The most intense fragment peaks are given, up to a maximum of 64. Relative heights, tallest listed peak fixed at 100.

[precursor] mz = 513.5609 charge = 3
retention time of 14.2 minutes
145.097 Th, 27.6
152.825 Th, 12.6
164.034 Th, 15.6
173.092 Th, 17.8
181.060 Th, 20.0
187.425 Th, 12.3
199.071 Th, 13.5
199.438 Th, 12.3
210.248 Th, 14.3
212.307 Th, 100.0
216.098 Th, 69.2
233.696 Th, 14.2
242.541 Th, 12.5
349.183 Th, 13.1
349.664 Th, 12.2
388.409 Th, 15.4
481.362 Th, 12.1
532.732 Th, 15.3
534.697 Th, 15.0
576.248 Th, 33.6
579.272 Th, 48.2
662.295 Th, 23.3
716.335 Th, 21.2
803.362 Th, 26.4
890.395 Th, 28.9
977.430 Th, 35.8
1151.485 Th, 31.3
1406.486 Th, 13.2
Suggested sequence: SQTASSSSSHTESSR
Assignment confidence: 99%
Close rivals: none close
Modified residues: none
Calculated mass: 1537.6605 Da
Precursor mass error: +0.3 ppm
Protein's organism: Mus musculus
Observed mass: 1537.661 Da
Peaks accounted for:
- 145.097: int(TA-28)
- 173.092: int(TA)
- 199.071: b2-17
- 216.098: b2
- 349.183: y3
- 349.664: y6-18^2
- 532.732: y10^2
- 576.248: y11^2
- 579.272: y5
- 662.295: y13^2
- 716.335: y6
- 803.362: y7
- 890.395: y8
- 977.430: y9
- 1151.485: y11

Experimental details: Sample organism: Mus musculus. The study asks which proteins interact with the ubiquitin ligase Uhrf2 in hepatocytes, since Uhrf2 regulates liver regeneration. AML12 cells with doxycycline-inducible Uhrf2-BioID were biotin-labelled, some also treated with the proteasome inhibitor MG-132, and biotinylated proteins were pulled down with streptavidin for mass spectrometry. Conditions of this sample: strain: AML12; material: hepatocyte cell line cells; genotype: doxycycline-inducible Uhrf2-BioID; treatment: doxycycline + MG-132; dose: doxycycline 10 ug/ml, MG-132 5 uM; medium: DMEM, 10% FBS, 1% penicillin/streptomycin, 50 uM biotin; extract: streptavidin pull-down of biotinylated proteins. Enzyme used for proteolysis: trypsin. These spectra were measured on Q Exactive HF.